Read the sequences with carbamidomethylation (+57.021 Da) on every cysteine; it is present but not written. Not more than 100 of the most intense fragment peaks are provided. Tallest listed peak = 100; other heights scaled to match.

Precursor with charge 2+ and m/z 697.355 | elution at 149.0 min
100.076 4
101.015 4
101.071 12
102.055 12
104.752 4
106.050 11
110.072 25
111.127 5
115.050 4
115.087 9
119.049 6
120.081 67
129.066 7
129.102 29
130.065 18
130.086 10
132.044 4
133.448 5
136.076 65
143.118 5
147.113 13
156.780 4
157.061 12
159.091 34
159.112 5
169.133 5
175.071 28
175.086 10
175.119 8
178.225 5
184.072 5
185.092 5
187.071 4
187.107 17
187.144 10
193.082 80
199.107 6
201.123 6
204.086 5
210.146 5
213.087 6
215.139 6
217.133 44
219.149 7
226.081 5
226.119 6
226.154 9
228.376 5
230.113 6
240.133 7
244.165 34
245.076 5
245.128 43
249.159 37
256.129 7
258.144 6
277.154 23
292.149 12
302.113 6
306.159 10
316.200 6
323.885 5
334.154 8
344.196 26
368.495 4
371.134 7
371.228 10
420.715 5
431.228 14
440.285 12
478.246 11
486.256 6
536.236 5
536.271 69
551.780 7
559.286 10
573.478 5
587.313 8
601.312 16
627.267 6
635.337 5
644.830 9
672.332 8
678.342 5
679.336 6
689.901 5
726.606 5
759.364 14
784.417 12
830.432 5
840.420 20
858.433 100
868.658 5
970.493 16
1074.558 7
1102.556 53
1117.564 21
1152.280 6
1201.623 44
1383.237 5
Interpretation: KEIDWSVPFVSS
Assignment confidence: very high
Also possible: -
Modifications: none
Formula: C65H96N14O20
Calculated mass: 1392.6925 Da
Intensity explained: 55%
Protein: carbonyl reductase (NADPH) (Bm1_44405, A0A0K0IP49)
Residues: 304-315
Species: Brugia malayi
Observed mass: 1392.695 Da
Marked peaks: 106.05 (y1) | 193.08 (y2) | 292.15 (y3) | 536.27 (y5) | 635.34 (y6) | 258.14 (b2) | 371.23 (b3) | 486.26 (b4) | 672.33 (b5) | 759.36 (b6) | 858.43 (b7) | 478.25 (b8++) | 1102.56 (b9) | 551.78 (b9++) | 1201.62 (b10) | 601.31 (b10++) | 644.83 (b11++) | 175.07 (y2-H2O) | 240.13 (b2-H2O) | 840.42 (b7-H2O) | 420.72 (b7-H2O++) | 830.43 (a7) | 1074.56 (a9) | 159.11 (internal SV-CO) | 187.11 (internal SV) | 217.13 (internal PF-CO) | 245.13 (internal PF) | 302.11 (internal DW) | 344.20 (internal VPF) | 431.23 (internal SVPF) | 102.06 (imm(E)) | 120.08 (imm(F)) | 159.09 (imm(W))

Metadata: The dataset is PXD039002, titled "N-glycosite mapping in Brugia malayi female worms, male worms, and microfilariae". The sample under study is from Brugia malayi. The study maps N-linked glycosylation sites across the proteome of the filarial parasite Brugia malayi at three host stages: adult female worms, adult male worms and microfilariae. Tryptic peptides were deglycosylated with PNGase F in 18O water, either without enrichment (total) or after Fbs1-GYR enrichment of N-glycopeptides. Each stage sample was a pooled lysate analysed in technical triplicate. Sample conditions: material: whole worms; time: adult male; treatment: PNGase F deglycosylation in 18O water; extract: total tryptic peptides (no enrichment). Proteins were proteolysed with trypsin. Which instrument? Q Exactive.